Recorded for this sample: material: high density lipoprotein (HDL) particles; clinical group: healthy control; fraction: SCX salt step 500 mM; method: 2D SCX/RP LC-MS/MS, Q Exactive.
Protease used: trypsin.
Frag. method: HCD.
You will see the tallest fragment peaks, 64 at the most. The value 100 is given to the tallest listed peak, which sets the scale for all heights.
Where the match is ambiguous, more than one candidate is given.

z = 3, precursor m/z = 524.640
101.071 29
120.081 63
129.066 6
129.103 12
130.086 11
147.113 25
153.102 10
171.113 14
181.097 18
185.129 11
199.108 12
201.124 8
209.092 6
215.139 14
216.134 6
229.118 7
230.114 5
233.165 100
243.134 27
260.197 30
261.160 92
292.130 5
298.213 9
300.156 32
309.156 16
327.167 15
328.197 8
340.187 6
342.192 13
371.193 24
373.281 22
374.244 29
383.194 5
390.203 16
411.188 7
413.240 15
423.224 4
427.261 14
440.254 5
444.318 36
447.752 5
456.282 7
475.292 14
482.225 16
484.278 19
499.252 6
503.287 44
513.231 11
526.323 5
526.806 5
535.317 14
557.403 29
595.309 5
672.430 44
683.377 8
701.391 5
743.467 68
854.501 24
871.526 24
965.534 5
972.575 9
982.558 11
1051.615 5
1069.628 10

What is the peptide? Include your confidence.
#1 LFLEPTQADIALLK [almost certain]

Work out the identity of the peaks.
a2 (233.165); b2 (261.160); y7 (743.467); imm F (120.081); y6 (672.430); b4 (503.287); y4 (444.318); internal ADI (300.156); y2 (260.197); imm Q (101.071); y5 (557.403); b3 (374.244); internal LE (243.134); y1 (147.113); y8-NH3 (854.501); y8 (871.526); internal ADIA (371.193); y3 (373.281); internal PT-H2O (181.097); internal FLE (390.203); internal PTQ-H2O (309.156); internal PTQ (327.167); internal DIAL (413.240); a4 (475.292); internal LE-CO (215.139); y10^2 (535.317); y8-H2O^2 (427.261); internal PT-CO (171.113); y1-H2O (129.103); internal PT (199.108); internal PTQAD (513.231); internal IA (185.129); y1-NH3 (130.086); y10 (1069.628); y9 (972.575); internal IAL (298.213); b6-H2O (683.377); internal DI-CO (201.124); internal DI (229.118); internal LEP (340.187); y10-H2O (1051.615); y10-NH3^2 (526.806); internal TQ (230.114); b6 (701.391)

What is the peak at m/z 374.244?
The signal at m/z 374.244 is annotated b3: the first 3 residues (LFL), charge 1+.

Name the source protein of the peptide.
Apolipoprotein(a) (LPA, P08519), residues 1896 to 1909.

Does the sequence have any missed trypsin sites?
The peptide contains none.

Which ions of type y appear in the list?
y1, y2, y3, y4, y5, y6, y7, y8, y9 and y10.